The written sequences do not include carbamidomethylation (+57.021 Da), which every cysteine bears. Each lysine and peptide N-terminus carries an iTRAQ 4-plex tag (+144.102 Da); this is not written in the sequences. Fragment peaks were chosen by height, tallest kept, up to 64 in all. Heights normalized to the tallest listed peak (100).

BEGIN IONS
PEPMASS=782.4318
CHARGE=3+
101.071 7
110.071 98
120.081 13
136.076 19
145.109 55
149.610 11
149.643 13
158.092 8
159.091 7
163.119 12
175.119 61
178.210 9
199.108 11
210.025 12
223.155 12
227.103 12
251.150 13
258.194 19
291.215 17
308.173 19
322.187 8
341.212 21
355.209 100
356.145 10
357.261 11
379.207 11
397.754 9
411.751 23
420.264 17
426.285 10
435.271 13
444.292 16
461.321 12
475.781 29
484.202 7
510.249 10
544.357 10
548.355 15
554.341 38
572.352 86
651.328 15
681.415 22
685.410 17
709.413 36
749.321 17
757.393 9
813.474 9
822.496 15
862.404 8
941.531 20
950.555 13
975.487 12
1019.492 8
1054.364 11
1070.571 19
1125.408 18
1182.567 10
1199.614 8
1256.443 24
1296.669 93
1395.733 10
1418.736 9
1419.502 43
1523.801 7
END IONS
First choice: LVSQHLQVPEEQQHLLFR 99%
Elemental formula: C103[13C]3H169N30[15N]O29
Calculated monoisotopic mass: 2344.2773 Da
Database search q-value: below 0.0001
Protein match: Ubiquitin-like protein 4B (Ubl4b, Q9CQ84)
Protein's organism: Mus musculus
Precursor neutral mass: 2344.274 Da
Stretches of unproven order: none
Annotated peaks:
175.119  y1
322.187  y2
435.271  y3
548.355  y4
685.410  y5
813.474  y6
941.531  y7
1070.571  y8
1199.614  y9
1296.669  y10
1395.733  y11
1523.801  y12
258.194  b1
357.261  b2
444.292  b3
572.352  b4
709.413  b5
355.209  b5^2
822.496  b6
411.751  b6^2
950.555  b7
475.781  b7^2
158.092  y1-NH3
426.285  b3-H2O
554.341  b4-H2O
544.357  a4
681.415  a5
199.108  internal PE-CO
223.155  internal HL-CO
227.103  internal PE
251.150  internal HL
356.145  internal PEE
379.207  internal QHL
484.202  internal PEEQ
749.321  internal PEEQQH
101.071  Imm-Q
110.071  Imm-H
120.081  Imm-F
145.109  tag ion

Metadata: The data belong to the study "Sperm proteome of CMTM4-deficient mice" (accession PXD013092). Biological source: Mus musculus. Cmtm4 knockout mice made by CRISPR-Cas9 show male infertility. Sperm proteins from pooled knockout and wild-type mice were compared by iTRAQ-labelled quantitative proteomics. Sample details: material: sperm; itraq mix: Cmtm4 knockout and wild type. Digestion enzyme: trypsin. Mass spectrometer used: Q Exactive.